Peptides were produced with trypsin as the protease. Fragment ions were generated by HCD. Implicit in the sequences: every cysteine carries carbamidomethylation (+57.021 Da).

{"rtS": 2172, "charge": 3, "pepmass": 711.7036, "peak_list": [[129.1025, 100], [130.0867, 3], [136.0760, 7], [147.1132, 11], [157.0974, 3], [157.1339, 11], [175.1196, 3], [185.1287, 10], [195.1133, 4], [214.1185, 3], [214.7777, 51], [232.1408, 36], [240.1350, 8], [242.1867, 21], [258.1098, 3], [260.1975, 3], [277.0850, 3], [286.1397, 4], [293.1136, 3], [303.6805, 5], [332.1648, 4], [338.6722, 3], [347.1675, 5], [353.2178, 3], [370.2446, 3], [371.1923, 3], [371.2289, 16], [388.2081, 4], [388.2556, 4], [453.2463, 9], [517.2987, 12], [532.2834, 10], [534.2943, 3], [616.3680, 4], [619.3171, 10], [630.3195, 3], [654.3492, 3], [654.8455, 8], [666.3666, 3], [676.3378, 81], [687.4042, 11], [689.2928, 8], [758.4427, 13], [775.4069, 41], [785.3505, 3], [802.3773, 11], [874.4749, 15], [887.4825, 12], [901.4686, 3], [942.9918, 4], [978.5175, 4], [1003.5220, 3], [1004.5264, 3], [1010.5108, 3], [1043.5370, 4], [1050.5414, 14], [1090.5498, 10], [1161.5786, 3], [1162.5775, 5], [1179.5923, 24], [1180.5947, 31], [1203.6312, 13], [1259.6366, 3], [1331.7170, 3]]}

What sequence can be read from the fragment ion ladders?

From precursor m/z 711.7036 and charge 3+, the neutral mass comes to 2132.089 Da.

In the y series, reading runs from the C-terminus and begins at water plus a proton (19.018):
y1 175.1196: +156.1018 = R
y2 232.1408: +57.0212 = G
y3 347.1675: +115.0267 = D
y5 532.2834: +185.1159 = possibly G + K
y6 619.3171: +87.0337 = S
y7 676.3378: +57.0207 = G
y8 775.4069: +99.0691 = V
y9 874.4749: +99.0680 = V
y10 1003.5220: +129.0471 = E
y11 1090.5498: +87.0278 = S
y12 1203.6312: +113.0814 = L/I
y13 1331.7170: +128.0858 = K
How far from the last y ion to MH+? 801.38 = an unread stretch

b series, read from the N-terminus, beginning at a proton (1.007):
b2 185.1287: +184.1214 = possibly A + L/I
b3 332.1648: +147.0361 = M(+15.99)
b(n) 689.2928: +357.1280 = an unread stretch
b(n) 802.3773: +113.0845 = L/I
b(n) 1259.6366: +457.2593 = an unread stretch

Result: [gap 184.1214]M(ox)[gap 357.1280]LKLSEVVGS[gap 185.1159]DGR, incomplete where a mass is shown. L is written for L/I.

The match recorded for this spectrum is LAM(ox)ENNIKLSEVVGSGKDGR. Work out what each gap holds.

Gap 184.1214 -> LA (184.121)
Gap 357.1280 -> ENN (357.128)
Gap 185.1159 -> GK (185.116)
Its calculated mass is 2132.090 Da, and the precursor gives 2132.089.

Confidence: 99%
Assignments:
  129.1025 internal-VG-CO
  157.0974 internal-VG
  157.1339 a2
  175.1196 y1
  185.1287 b2
  232.1408 y2
  242.1867 internal-IK
  277.0850 internal-M(ox)E
  332.1648 b3
  338.6722 y7++
  347.1675 y3
  388.2081 y8++
  532.2834 y5
  619.3171 y6
  630.3195 b11++
  666.3666 y13++
  676.3378 y7
  689.2928 b6
  775.4069 y8
  785.3505 b7-NH3
  802.3773 b7
  874.4749 y9
  901.4686 y17++
  978.5175 y19-CH4SO++
  1003.5220 y10
  1004.5264 y10 iso1
  1010.5108 y19++
  1090.5498 y11
  1203.6312 y12
  1259.6366 b11
  1331.7170 y13